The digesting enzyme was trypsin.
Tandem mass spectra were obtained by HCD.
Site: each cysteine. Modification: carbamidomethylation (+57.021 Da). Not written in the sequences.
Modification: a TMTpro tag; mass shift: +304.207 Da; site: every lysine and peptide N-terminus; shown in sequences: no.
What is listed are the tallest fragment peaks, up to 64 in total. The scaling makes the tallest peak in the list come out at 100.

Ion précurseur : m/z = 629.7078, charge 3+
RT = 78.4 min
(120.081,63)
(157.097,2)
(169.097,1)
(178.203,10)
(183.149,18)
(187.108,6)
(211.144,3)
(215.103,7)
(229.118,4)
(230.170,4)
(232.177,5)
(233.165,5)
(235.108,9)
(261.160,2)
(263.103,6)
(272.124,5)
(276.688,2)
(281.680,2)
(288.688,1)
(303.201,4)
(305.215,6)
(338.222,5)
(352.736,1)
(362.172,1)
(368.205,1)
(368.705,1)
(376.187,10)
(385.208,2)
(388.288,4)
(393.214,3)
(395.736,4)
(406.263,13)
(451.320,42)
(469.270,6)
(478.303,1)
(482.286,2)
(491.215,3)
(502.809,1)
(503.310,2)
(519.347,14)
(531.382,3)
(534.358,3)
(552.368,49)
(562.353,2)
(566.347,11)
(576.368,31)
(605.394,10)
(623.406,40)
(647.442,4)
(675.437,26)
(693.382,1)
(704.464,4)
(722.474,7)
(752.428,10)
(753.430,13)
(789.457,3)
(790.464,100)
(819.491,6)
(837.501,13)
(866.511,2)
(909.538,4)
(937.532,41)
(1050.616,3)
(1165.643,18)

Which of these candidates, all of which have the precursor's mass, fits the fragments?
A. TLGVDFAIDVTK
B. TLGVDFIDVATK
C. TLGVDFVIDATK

Answer: B
b and y ions matched: 9 for A, 14 for B and 10 for C.

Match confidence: confident
What each peak is:
  120.08 imm. F
  157.10 GV internal
  187.11 VD-CO internal
  215.10 VD internal
  229.12 ID internal
  233.17 FI-CO internal
  235.11 DF-CO internal
  261.16 FI internal
  263.10 DF internal
  272.12 GVD internal
  276.69 y2++
  303.20 y3-H2O++
  305.22 intact tag
  352.74 y4-H2O++
  362.17 VDF internal
  376.19 DFI internal
  385.21 LGVD internal
  406.26 b1
  451.32 y1
  491.22 DFID internal
  519.35 b2
  534.36 y2-H2O
  552.37 y2
  576.37 b3
  605.39 y3-H2O
  623.41 y3
  647.44 a4
  675.44 b4
  704.46 y4-H2O
  722.47 y4
  790.46 b5
  819.49 y5-H2O
  837.50 y5
  909.54 a6
  937.53 b6
  1050.62 b7
  1165.64 b8